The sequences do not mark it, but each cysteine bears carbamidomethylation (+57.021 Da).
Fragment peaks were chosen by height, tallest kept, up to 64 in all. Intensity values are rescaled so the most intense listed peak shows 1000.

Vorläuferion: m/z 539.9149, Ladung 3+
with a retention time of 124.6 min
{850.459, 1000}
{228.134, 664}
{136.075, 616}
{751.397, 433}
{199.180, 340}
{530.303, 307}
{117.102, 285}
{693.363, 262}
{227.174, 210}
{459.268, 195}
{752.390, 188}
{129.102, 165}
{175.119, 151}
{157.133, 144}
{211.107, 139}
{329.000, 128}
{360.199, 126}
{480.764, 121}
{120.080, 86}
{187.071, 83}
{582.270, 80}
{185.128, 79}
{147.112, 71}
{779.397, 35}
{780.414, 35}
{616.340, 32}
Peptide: NATGTDYAMYAVANR (highly likely, 90%)
Modified residues: none | Elemental formula: C68H104N20O24S | Theoretical neutral mass: 1616.7253 Da | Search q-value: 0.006 | Taxon: Pseudomonas putida | Order not shown by the fragments: N1-M9, A13-N14
Matched peaks:
136.075 Y immonium
175.119 y1
360.199 y3
459.268 y4
530.303 y5
693.363 y6

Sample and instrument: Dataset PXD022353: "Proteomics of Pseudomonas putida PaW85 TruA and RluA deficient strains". Taxonomy: Pseudomonas putida KT2440. Protease: trypsin. Analysis was carried out on LTQ Orbitrap XL.